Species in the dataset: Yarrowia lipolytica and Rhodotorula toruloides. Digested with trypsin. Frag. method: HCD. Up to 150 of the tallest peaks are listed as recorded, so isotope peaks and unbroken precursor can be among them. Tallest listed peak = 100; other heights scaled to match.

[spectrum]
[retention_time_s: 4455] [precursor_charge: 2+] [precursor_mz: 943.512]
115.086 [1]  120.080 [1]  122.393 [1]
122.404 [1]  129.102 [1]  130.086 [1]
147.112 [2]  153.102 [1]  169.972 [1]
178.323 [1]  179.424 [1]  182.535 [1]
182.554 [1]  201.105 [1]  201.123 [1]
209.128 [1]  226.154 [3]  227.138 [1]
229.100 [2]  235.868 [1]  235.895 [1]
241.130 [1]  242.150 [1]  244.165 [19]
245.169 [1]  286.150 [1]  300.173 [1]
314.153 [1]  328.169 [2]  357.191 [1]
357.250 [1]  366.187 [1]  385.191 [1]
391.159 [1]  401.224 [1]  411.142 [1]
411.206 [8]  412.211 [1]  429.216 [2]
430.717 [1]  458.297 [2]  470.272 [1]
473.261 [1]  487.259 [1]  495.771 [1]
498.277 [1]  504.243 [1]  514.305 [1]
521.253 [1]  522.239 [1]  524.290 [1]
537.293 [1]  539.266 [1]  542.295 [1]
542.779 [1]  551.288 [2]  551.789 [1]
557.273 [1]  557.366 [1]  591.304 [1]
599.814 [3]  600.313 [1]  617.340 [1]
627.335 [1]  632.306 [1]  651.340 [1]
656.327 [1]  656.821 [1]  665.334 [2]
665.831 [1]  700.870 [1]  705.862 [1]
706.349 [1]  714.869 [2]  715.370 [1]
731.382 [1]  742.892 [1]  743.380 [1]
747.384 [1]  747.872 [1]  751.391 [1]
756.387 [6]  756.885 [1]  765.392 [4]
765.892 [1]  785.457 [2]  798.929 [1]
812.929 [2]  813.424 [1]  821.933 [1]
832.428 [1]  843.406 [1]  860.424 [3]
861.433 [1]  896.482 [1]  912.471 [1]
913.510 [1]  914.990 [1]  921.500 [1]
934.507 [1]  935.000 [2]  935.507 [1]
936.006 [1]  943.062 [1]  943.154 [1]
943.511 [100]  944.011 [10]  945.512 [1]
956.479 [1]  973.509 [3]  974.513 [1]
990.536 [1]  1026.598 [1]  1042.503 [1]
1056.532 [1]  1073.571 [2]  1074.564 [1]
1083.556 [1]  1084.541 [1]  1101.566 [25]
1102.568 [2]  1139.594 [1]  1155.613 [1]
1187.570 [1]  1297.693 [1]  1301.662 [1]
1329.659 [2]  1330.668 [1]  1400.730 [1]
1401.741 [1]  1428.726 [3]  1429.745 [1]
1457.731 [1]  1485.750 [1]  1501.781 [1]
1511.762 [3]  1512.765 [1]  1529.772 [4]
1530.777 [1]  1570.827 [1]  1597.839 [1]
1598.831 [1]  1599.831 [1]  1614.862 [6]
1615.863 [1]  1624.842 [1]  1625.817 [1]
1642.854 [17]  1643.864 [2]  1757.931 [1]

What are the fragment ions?
y1 147.11
y2 244.17
y3 357.25
y4 458.30
y5 557.37
y7 785.46
y8 913.51
y9 1026.60
b2 286.15
b3 357.19
b4 470.27
b5 617.34
b6 731.38
b7 860.42
b8 973.51
b8++ 487.26
b9 1101.57
b9++ 551.29
b10++ 599.81
b11 1329.66
b11++ 665.33
b12 1428.73
b12++ 714.87
b13 1529.77
b13++ 765.39
b14 1642.85
b14++ 821.93
y1-H2O 129.10
y1-NH3 130.09
y2-H2O 226.15
y2-NH3 227.14
y8-NH3 896.48
b7-NH3 843.41
b8-NH3 956.48
b9-H2O 1083.56
b9-NH3 1084.54
b9-NH3++ 542.78
b10-NH3++ 591.30
b11-H2O++ 656.33
b11-NH3++ 656.82
b12-H2O++ 705.86
b12-NH3++ 706.35
b13-H2O 1511.76
b13-H2O++ 756.39
b14-H2O 1624.84
b14-H2O++ 812.93
a7 832.43
a8 945.51
a9 1073.57
a11 1301.66
a12 1400.73
a13 1501.78
a14 1614.86
precursor-H2O++ 934.51
precursor-NH3++ 935.00
precursor++ 943.51
int(PM-CO) 201.11
int(VT) 201.12
int(PM) 229.10
int(LQ) 242.15
int(PMV) 328.17
int(FNE) 391.16
int(PMVT) 429.22
int(IFNE) 504.24
imm(F) 120.08
y2 M+1 245.17
b9++ M+1 551.79
b10++ M+1 600.31
b11++ M+1 665.83
b12++ M+1 715.37
b13-H2O++ M+1 756.89
b13++ M+1 765.89
b14-H2O++ M+1 813.42
b7 M+1 861.43
precursor-NH3++ M+1 935.51
precursor-NH3++ M+2 936.01
precursor++ M+1 944.01
b8 M+1 974.51
b9 M+1 1102.57
b11 M+1 1330.67
a12 M+1 1401.74
b13-H2O M+1 1512.77
b13 M+1 1530.78
a14 M+1 1615.86
b14 M+1 1643.86

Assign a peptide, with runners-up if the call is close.
  REAIFNELQPMVTIPK	very strong

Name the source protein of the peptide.
FGENESH: predicted gene_16.44 protein (FGENESH: predicted gene_16.44, A0A0K3CR26, Rhodotorula toruloides), residues 735 to 750.